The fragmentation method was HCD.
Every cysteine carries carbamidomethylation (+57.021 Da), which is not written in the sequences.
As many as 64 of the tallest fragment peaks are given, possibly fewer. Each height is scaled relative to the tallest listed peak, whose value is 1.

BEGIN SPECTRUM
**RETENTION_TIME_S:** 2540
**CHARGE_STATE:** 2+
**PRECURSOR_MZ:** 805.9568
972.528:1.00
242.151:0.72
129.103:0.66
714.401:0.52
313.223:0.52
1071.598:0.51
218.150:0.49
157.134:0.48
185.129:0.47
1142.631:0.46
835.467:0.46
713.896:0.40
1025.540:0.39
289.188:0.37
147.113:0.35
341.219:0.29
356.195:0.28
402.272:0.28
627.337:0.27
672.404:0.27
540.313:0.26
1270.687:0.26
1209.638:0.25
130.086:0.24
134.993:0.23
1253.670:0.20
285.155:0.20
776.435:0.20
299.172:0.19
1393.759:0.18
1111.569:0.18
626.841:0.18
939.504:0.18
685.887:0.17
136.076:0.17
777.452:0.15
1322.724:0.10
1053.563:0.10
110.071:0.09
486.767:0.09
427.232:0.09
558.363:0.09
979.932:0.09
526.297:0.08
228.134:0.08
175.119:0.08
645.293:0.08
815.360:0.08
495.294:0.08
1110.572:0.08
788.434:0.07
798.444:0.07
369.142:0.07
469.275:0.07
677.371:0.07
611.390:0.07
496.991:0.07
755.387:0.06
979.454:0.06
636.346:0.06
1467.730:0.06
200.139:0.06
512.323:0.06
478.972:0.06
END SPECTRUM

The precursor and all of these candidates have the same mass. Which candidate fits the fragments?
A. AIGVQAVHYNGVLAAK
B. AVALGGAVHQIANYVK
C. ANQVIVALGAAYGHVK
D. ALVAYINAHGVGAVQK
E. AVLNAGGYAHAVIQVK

A; AIGVQAVHYNGVLAAK.

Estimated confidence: confident, 99%
Identified fragments:
m/z 110.07: immonium H
m/z 129.10: y1-H2O+
m/z 130.09: y1-NH3+
m/z 136.08: immonium Y
m/z 147.11: y1+
m/z 157.13: a2+
m/z 185.13: b2+
m/z 200.14: y2-H2O+
m/z 218.15: y2+
m/z 228.13: internal VQ
m/z 242.15: b3+
m/z 285.16: internal GVQ
m/z 289.19: y3+
m/z 299.17: internal VQA
m/z 313.22: a4+
m/z 341.22: b4+
m/z 356.20: internal GVQA
m/z 402.27: y4+
m/z 469.28: b5+
m/z 486.77: y9++
m/z 512.32: a6+
m/z 540.31: b6+
m/z 558.36: y6+
m/z 627.34: y12-NH3++
m/z 672.40: y7+
m/z 713.90: y14++
m/z 714.40: y14++ iso1
m/z 776.44: b8+
m/z 835.47: y8+
m/z 939.50: b9+
m/z 972.53: y9+
m/z 1071.60: y10+
m/z 1110.57: b11+
m/z 1142.63: y11+
m/z 1209.64: b12+
m/z 1253.67: y12-NH3+
m/z 1270.69: y12+
m/z 1322.72: b13+
m/z 1393.76: b14+